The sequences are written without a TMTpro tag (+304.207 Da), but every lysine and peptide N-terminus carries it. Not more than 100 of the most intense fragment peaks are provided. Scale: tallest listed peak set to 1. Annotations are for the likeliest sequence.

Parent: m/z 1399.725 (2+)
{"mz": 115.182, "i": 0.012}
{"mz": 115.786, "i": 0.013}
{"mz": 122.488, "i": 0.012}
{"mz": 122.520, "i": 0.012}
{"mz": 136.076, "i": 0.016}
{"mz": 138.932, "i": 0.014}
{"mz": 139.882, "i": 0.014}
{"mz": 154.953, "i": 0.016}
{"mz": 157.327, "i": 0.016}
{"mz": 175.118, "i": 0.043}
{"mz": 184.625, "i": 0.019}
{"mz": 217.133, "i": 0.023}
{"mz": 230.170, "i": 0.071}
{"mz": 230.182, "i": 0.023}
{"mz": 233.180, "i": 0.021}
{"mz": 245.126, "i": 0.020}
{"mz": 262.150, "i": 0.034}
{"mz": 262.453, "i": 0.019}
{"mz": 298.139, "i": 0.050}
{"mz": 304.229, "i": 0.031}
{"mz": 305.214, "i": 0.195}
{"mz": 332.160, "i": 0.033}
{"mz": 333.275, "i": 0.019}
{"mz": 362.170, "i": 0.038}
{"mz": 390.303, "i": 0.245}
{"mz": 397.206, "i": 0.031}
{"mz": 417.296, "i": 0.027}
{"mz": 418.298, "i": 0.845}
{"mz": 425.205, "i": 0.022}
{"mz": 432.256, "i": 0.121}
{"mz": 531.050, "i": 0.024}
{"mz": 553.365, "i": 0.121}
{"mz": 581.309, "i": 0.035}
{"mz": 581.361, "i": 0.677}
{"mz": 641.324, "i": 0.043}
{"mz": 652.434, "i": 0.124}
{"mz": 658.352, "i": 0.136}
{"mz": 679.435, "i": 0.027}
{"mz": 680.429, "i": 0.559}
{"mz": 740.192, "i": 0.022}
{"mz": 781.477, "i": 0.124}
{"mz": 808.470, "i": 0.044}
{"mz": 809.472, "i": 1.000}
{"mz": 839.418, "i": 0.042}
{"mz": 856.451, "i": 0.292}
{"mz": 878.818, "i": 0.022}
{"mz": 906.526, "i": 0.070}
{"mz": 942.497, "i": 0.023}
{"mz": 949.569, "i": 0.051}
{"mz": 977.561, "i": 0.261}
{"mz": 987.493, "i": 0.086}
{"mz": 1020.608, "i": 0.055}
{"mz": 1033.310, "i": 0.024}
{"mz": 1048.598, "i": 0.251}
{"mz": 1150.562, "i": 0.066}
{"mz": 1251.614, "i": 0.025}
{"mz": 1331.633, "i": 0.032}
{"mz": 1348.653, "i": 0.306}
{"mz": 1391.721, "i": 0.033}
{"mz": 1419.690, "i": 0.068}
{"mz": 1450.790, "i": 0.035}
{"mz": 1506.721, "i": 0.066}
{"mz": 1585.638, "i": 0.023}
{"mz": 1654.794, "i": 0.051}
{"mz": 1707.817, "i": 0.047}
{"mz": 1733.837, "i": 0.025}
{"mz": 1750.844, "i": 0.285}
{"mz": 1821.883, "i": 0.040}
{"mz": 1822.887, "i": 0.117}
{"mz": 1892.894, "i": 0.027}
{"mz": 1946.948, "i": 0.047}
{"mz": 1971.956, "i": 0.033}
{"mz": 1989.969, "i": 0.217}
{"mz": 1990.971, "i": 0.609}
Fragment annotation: 175.118 y(1) | 262.150 y(2) | 432.256 y(4) | 658.352 y(6) | 856.451 y(8) | 987.493 y(9) | 1150.562 y(10) | 1348.653 y(12) | 1419.690 y(13) | 1506.721 y(14) | 1750.844 y(16) | 1821.883 y(17) | 1989.969 y(19) | 418.298 b(1) | 581.361 b(2) | 680.429 b(3) | 809.472 b(4) | 906.526 b(5) | 977.561 b(6) | 1048.598 b(7) | 1450.790 b(11) | 245.126 y(2)-NH3 | 641.324 y(6)-NH3 | 839.418 y(8)-NH3 | 1331.633 y(12)-NH3 | 1971.956 y(19)-H2O | 390.303 a(1) | 553.365 a(2) | 652.434 a(3) | 781.477 a(4) | 949.569 a(6) | 1020.608 a(7) | 298.139 EPA internal | 332.160 PFS internal | 362.170 PTY internal | 397.206 VEPA internal | 425.205 PTPE internal | 136.076 Imm-Y | 305.214 cleaved tag
Candidate: LYVEPAAPFSAPTYMPTPEAVSR, probability 99%
Modifications: only the fixed ones | Chemical formula: C123[13C]7H197N27[15N]2O37S | Share of listed intensity explained: 81% | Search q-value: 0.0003 | Protein: Titin (Ttn, A2ASS6) | Protein's organism: Mus musculus | Measured neutral mass: 2797.435 Da

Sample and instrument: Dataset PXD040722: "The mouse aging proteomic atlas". The sample was obtained from Mus musculus. Sample conditions: strain: C57BL/6J; genotype: wild type; mixed in run: ages 6, 15, 24 and 30 months. For digestion, trypsin was used. The instrument was Orbitrap Fusion Lumos.